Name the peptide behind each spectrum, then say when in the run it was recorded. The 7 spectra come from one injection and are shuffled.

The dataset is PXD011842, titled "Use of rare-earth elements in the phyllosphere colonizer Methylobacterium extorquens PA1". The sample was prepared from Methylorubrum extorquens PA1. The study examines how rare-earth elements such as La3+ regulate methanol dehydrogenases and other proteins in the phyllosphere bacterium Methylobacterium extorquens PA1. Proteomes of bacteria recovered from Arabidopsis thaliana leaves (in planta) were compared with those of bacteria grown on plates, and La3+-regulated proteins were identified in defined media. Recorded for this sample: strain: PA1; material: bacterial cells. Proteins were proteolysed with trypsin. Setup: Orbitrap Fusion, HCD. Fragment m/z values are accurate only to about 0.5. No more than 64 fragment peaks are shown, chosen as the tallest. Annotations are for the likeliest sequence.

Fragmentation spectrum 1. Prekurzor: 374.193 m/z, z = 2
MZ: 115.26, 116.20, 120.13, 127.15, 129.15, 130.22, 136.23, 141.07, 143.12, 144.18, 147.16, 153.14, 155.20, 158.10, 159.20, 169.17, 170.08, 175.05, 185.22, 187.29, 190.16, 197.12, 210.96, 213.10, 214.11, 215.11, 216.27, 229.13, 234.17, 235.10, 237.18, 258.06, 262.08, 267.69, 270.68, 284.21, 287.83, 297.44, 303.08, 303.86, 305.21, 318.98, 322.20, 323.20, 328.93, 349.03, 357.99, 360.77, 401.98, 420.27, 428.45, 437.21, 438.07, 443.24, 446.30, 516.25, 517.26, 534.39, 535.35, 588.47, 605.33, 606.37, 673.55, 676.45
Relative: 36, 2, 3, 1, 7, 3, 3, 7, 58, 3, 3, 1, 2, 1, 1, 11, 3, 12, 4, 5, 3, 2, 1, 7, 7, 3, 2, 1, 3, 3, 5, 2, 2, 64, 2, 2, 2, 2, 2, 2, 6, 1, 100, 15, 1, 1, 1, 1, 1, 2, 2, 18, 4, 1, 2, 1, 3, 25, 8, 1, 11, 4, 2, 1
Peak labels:
  175.05 y1
  322.20 y2
  437.21 y3
  534.39 y4
  267.69 y4++
  605.33 y5
  143.12 b2
  214.11 b3
  305.21 y2-NH3
  517.26 y4-NH3
  115.26 a2
  120.13 imm. F
  438.07 y3 M+1
  535.35 y4 M+1
  606.37 y5 M+1
Likeliest peptide: AAAPDFR (0.99)
RT: 22.8 min

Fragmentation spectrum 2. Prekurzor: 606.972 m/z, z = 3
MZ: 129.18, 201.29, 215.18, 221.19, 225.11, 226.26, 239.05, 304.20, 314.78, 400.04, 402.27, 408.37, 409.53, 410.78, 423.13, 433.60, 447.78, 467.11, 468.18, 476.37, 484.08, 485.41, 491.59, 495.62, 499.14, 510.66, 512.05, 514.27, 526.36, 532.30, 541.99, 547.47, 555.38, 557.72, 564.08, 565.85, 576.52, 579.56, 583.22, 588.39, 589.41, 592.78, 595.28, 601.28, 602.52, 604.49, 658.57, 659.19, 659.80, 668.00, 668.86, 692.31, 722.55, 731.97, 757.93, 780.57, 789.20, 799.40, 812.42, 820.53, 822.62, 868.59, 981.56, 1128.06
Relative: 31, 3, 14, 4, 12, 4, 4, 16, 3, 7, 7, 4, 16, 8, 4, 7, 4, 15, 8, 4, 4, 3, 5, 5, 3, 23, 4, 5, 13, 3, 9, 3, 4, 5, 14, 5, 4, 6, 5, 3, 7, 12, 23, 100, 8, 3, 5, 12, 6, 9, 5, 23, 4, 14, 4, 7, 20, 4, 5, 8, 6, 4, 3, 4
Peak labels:
  304.20 y2
  692.31 y5
  820.53 y6
  510.66 y8++
  668.00 y11++
  731.97 y12++
  789.20 y13++
  526.36 y13+++
  485.41 b4
  799.40 b7
  225.11 b2-H2O
  981.56 b9-H2O
  215.18 a2
  467.11 y7++ or b4-H2O
  564.08 y4 or y14+++
  659.19 y11-H2O++ or y11-NH3++
  601.28 p-H2O+++
Likeliest peptide: ELNKQADSIKQMEER (0.99)
RT: 26.6 min

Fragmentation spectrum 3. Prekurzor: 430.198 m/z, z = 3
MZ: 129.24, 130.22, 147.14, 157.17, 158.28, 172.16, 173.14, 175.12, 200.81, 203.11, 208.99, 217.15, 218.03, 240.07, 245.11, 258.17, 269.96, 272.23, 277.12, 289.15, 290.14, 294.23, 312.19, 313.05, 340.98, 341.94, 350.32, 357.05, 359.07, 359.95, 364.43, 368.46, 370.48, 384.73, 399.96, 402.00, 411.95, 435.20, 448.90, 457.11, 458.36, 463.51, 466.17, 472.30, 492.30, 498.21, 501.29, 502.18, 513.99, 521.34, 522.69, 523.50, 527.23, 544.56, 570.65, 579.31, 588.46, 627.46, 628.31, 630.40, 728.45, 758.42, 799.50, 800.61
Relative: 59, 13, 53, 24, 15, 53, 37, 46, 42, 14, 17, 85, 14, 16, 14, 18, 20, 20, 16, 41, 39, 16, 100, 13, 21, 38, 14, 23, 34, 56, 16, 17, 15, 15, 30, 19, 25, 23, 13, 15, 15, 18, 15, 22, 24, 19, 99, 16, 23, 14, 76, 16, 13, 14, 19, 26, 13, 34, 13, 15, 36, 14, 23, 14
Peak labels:
  175.12 y1
  312.19 y2
  498.21 y4
  627.46 y5
  728.45 y6
  799.50 y7
  501.29 y9++
  588.46 y11++
  294.23 y2-H2O
  472.30 b5-H2O
  628.31 y5 M+1
  800.61 y7 M+1
Likeliest peptide: LSSSDATEADHR (0.99)
RT: 11.6 min

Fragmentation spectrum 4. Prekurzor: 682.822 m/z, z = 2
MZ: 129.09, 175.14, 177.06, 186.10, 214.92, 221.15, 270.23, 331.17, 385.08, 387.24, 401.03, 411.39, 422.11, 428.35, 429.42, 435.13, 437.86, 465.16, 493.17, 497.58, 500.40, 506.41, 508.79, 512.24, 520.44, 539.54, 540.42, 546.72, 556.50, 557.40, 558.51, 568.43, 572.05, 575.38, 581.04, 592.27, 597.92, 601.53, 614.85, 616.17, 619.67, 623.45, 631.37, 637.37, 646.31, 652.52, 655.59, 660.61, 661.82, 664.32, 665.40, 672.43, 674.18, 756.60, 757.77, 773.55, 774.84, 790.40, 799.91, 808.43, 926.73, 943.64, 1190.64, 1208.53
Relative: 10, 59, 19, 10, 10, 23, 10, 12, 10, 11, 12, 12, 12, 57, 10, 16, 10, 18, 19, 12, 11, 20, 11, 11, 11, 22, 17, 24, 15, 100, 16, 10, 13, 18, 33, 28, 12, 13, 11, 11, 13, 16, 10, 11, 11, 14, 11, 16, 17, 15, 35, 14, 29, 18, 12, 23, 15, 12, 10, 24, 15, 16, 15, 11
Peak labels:
  175.14 y1
  331.17 y2
  428.35 y3
  557.40 y4
  672.43 y5
  773.55 y6
  387.24 y6++
  943.64 y8
  581.04 y10++
  422.11 b4
  493.17 b5
  592.27 b6
  808.43 b8
  1190.64 b11
  411.39 y3-NH3
  790.40 b8-H2O
  177.06 a2
  665.40 a7
  674.18 p-H2O++
  429.42 y3 M+1
  558.51 y4 M+1
Likeliest peptide: GFGC[Carbamidomethyl]AVTDEPRR (0.99)
RT: 25.7 min

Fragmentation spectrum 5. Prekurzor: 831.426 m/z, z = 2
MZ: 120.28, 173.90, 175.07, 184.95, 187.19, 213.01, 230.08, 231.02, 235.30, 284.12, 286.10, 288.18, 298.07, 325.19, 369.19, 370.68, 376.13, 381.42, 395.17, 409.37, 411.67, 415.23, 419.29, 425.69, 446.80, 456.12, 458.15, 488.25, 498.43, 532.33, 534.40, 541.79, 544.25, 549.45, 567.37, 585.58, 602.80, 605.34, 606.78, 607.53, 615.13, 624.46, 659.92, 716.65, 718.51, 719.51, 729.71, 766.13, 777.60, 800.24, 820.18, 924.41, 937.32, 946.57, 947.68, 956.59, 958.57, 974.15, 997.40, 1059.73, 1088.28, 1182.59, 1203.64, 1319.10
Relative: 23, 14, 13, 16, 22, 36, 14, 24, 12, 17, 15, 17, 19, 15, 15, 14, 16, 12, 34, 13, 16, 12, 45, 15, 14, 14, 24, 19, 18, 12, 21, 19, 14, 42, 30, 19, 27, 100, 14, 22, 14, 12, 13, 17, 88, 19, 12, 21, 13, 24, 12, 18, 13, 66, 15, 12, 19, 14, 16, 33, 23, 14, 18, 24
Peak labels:
  288.18 y2
  419.29 y3
  534.40 y4
  605.34 y5
  718.51 y6
  946.57 y8
  1059.73 y9
  1203.64 y11
  659.92 y12++
  231.02 b2
  213.01 b2-H2O
  488.25 a5
  716.65 y13++ or b7
  719.51 y6 M+1
  947.68 y8 M+1
Likeliest peptide: ETIDGSLDIIADMLR (0.99)
RT: 107.2 min

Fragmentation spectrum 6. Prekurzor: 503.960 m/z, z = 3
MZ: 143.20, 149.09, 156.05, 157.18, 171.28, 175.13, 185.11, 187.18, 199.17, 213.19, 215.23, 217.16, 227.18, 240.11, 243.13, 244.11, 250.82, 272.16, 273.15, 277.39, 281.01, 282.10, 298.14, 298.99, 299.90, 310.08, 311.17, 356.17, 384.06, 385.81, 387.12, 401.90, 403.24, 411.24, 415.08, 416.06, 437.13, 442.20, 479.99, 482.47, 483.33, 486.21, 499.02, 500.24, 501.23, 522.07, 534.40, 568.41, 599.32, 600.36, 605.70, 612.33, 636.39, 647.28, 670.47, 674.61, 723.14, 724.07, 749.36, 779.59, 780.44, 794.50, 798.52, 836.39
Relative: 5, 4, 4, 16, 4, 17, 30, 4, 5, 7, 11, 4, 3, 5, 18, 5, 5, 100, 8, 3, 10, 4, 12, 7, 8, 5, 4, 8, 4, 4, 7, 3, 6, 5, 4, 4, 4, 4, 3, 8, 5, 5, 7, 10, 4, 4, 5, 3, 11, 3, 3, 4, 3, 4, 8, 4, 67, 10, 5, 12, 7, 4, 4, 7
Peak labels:
  175.13 y1
  272.16 y2
  387.12 y3
  500.24 y4
  599.32 y5
  185.11 b2
  298.14 b3
  411.24 b4
  501.23 y4 M+1
  600.36 y5 M+1
Likeliest peptide: ALLLVSDGAAVIDPR (0.99)
RT: 78.3 min

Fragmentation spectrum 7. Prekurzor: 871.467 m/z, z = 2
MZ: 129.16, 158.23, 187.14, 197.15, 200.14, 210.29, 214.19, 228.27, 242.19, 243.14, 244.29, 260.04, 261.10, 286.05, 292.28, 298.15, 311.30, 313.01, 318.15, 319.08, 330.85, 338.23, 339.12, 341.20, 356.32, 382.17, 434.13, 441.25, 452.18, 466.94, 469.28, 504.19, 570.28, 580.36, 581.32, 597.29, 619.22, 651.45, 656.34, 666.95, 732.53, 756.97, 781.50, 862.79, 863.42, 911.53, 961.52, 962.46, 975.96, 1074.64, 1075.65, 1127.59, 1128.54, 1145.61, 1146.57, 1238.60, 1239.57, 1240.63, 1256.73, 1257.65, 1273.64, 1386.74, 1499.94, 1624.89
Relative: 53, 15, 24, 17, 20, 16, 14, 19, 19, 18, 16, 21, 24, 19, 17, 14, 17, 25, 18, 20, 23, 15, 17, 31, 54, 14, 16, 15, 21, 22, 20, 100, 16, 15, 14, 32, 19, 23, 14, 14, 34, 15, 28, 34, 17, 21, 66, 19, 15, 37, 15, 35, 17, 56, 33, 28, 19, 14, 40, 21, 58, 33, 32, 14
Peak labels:
  261.10 y2
  318.15 y3
  504.19 y4
  619.22 y5
  732.53 y6
  961.52 y8
  1074.64 y9
  1145.61 y10
  1273.64 y11
  1386.74 y12
  1499.94 y13
  356.32 b3
  469.28 b4
  597.29 b5
  781.50 b7
  1238.60 b11
  129.16 y1-H2O
  338.23 b3-H2O
  339.12 b3-NH3
  452.18 b4-NH3
  580.36 b5-NH3
  651.45 b6-NH3
  441.25 a4
  862.79 p-H2O++
  962.46 y8 M+1
  1075.65 y9 M+1
  1146.57 y10 M+1
  1239.57 b11 M+1
Likeliest peptide: KNIIQALNDLDWGNK (0.99)
RT: 75.1 min